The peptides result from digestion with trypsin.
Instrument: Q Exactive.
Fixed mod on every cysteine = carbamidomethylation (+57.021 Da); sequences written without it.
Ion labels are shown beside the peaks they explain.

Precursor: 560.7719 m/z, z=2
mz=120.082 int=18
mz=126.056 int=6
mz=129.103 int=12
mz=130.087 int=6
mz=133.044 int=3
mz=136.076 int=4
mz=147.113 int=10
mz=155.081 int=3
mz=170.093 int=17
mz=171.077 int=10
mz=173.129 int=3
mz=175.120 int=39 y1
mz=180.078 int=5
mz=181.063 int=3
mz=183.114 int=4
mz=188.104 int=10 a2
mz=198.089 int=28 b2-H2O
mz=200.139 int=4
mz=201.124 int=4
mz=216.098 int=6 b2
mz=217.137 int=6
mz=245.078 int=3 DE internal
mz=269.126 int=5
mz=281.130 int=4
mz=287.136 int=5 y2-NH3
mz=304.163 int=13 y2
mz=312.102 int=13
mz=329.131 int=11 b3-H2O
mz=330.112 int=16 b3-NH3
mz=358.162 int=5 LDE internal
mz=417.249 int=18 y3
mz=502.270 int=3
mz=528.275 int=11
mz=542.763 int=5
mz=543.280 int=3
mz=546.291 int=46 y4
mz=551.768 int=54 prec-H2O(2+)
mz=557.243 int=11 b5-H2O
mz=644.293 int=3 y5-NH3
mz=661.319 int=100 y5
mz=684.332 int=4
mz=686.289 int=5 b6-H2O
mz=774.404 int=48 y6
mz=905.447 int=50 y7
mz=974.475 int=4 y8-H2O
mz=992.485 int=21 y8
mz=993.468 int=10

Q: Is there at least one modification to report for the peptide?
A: No.

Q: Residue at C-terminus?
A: Arginine, R.

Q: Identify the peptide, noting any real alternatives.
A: QSMLDEIER
ID confidence: firm, 99%

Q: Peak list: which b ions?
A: b2.

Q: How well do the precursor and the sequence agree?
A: The mass error is +5.5 ppm, as the calculated m/z is 560.7688.

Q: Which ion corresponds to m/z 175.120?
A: m/z 175.120 is y1: the last residue (R), charge 1+.